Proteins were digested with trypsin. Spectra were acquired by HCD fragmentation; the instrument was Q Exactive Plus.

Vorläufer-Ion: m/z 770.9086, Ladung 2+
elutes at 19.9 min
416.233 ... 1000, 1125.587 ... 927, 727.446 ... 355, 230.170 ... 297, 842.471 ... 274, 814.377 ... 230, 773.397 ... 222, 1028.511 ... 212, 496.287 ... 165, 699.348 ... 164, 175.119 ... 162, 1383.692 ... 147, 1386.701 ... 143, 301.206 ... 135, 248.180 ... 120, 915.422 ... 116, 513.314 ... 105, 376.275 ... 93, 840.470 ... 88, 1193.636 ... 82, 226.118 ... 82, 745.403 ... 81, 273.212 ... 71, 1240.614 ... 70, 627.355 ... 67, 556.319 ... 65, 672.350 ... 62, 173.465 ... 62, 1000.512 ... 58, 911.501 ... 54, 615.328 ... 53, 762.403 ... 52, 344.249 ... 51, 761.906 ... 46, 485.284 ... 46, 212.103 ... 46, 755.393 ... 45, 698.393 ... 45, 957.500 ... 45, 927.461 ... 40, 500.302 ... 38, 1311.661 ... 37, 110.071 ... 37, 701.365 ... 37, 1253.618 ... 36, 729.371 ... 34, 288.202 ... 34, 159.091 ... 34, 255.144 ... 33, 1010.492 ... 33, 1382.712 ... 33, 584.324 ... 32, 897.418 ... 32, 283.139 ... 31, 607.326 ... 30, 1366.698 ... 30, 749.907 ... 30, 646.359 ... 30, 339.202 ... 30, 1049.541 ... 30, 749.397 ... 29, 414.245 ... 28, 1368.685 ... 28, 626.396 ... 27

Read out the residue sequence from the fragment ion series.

Precursor at m/z 770.9086 and 2+, hence neutral mass 1539.803 Da.

y ladder, starting at 19.018 for water plus a proton, read from the C-terminus:
y1 175.119: +156.101 = R
y2 288.202: +113.083 = L/I
y4 513.314: +225.112 = a mass that would fit P + Q
y5 626.396: +113.082 = L/I
y6 727.446: +101.050 = T
y7 842.471: +115.025 = D
y8 957.500: +115.029 = D
y10 1125.587: +168.087 = a mass that would fit A + P
y11 1240.614: +115.027 = D
From the final y ion to the full peptide (MH+): 300.20 = A with the terminal +229.16

The b series is read from the N-terminus and starts from a proton (1.007):
b1 301.206: +300.199 = A with the terminal +229.16
b2 416.233: +115.027 = D
b4 584.324: +168.091 = a mass that would fit A + P
b5 699.348: +115.024 = D
b6 814.377: +115.029 = D
b7 915.422: +101.045 = T
b8 1028.511: +113.089 = L/I
b10 1253.618: +225.107 = a mass that would fit P + Q
b11 1366.698: +113.080 = L/I
Step from the final b ion to the whole peptide (MH+ - H2O): 156.10 = R

Sequence with mass gaps: [+229.1629]-AD<168.091>DDTL<225.107>LR. Any L could be I.

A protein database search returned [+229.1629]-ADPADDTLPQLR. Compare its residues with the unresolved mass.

PA weighs 168.090, for the gap of 168.091.
PQ weighs 225.111, for the gap of 225.107.
The whole peptide comes to 1539.810 Da, against 1539.803 measured.

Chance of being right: 0.99
Annotated peaks: 175.12 = y1, 226.12 = int PQ, 230.17 = whole tag, 273.21 = a1, 288.20 = y2, 301.21 = b1, 339.20 = int LPQ, 416.23 = b2, 496.29 = y4-NH3, 513.31 = y4, 584.32 = b4, 626.40 = y5, 699.35 = b5, 727.45 = y6, 761.91 = p-H2O^2, 762.40 = p-NH3^2, 814.38 = b6, 842.47 = y7, 897.42 = b7-H2O, 915.42 = b7, 957.50 = y8, 1000.51 = a8, 1010.49 = b8-H2O, 1028.51 = b8, 1125.59 = y10, 1240.61 = y11, 1253.62 = b10, 1366.70 = b11